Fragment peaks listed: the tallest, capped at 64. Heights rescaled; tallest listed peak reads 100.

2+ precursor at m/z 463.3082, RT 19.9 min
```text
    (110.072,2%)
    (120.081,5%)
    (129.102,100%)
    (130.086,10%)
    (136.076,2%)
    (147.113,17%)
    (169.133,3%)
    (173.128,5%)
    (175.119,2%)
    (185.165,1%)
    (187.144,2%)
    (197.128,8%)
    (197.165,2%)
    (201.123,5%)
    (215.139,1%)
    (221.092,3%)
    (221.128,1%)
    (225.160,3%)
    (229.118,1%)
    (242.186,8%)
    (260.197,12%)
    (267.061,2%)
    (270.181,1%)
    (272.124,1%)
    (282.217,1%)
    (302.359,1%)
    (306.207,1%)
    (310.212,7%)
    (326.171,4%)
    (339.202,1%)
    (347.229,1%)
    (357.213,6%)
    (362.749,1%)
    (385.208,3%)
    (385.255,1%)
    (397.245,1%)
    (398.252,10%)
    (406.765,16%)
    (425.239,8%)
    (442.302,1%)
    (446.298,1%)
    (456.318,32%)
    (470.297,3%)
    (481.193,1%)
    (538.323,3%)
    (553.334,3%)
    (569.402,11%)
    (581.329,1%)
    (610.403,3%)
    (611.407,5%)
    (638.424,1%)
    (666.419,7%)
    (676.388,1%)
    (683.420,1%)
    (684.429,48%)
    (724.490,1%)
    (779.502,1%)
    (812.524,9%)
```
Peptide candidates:
  LKDIPVIK - 99%
Molecular formula: C44H80N10O11; Calculated mass: 924.6008 Da; Share of listed intensity explained: 84%; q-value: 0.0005; Observed mass: 924.602 Da
Assigned peaks:
y1-H2O+ 129.102
y6+ 684.429
y4+ 456.318
y1+ 147.113
y7++ 406.765
y2+ 260.197
y5+ 569.402
y7-NH3++ 398.252
y1-NH3+ 130.086
y7+ 812.524
int. PV 197.128
int. DIPV 425.239
b2+ 242.186
b6+ 666.419
int. IPV 310.212
b3+ 357.213
int. DI-CO 201.123
int. DIP 326.171
b2-NH3+ 225.160
int. PV-CO 169.133
b4+ 470.297
a6+ 638.424
b7+ 779.502
b3-H2O+ 339.202
int. DI 229.118
a4+ 442.302

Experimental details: The biological source of the sample is Legionella pneumophila. Enzyme: trypsin. Fragmentation was carried out by HCD, with Q Exactive as the instrument.